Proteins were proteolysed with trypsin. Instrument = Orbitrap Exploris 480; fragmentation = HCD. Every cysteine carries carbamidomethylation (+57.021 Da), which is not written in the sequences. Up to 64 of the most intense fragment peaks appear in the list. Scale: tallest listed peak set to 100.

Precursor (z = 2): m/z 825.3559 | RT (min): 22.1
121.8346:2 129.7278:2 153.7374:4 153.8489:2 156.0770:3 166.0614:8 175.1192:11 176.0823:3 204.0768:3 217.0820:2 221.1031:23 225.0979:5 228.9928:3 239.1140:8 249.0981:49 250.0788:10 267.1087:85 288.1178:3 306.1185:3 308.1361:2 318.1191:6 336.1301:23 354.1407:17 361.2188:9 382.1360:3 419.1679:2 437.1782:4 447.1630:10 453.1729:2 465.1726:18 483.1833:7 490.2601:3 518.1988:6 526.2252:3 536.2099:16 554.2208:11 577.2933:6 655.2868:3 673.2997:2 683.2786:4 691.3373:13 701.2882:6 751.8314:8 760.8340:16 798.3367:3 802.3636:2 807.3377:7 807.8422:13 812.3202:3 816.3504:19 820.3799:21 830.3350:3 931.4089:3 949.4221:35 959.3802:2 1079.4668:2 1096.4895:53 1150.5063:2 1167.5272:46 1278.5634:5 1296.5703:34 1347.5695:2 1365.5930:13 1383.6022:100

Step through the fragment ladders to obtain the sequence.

From precursor m/z 825.3559 and charge 2+, the neutral mass comes to 1648.697 Da.

y series, C-terminal residue first, counted from water plus a proton (19.018):
y1 175.1192: +156.1014 = R
y3 361.2188: +186.0996 = tentatively S + V, order unknown
y4 490.2601: +129.0413 = E
y5 577.2933: +87.0332 = S
y6 691.3373: +114.0440 = N
y7 820.3799: +129.0426 = E
y8 949.4221: +129.0422 = E
y9 1096.4895: +147.0674 = F
y10 1167.5272: +71.0377 = A
y11 1296.5703: +129.0431 = E
y12 1383.6022: +87.0319 = S
Interval from the last y ion to the full peptide (MH+): 266.10 = tentatively E + H, order unknown

b ladder, starting at 1.007 for a proton, read from the N-terminus:
b2 267.1087: +266.1014 = tentatively E + H, order unknown
b3 354.1407: +87.0320 = S
b4 483.1833: +129.0426 = E
b5 554.2208: +71.0375 = A
b6 701.2882: +147.0674 = F
b7 830.3350: +129.0468 = E
b8 959.3802: +129.0452 = E

That gives <gap 266.1014>SEAFEENSE<gap 186.0996>R; these steps do not settle the rest.

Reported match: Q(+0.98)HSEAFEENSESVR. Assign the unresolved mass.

Gap 266.1014 -> Q(+0.98)H (266.102)
Gap 186.0996 -> SV (186.100)
The whole peptide comes to 1648.697 Da, against 1648.697 measured.

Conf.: very strong, 99%
Identified fragments: 175.1192 y1 | 361.2188 y3 | 490.2601 y4 | 577.2933 y5 | 691.3373 y6 | 820.3799 y7 | 949.4221 y8 | 1096.4895 y9 | 1167.5272 y10 | 1296.5703 y11 | 1383.6022 y12 | 760.8340 y13^2 | 267.1087 b2 | 354.1407 b3 | 483.1833 b4 | 554.2208 b5 | 701.2882 b6 | 830.3350 b7 | 959.3802 b8 | 802.3636 y7-H2O | 931.4089 y8-H2O | 1079.4668 y9-NH3 | 1150.5063 y10-NH3 | 1278.5634 y11-H2O | 1365.5930 y12-H2O | 751.8314 y13-H2O^2 | 249.0981 b2-H2O | 250.0788 b2-NH3 | 336.1301 b3-H2O | 465.1726 b4-H2O | 536.2099 b5-H2O | 683.2786 b6-H2O | 812.3202 b7-H2O | 239.1140 a2 | 526.2252 a5 | 816.3504 parent-H2O^2 | 217.0820 internal SE | 225.0979 internal HS | 288.1178 internal SEA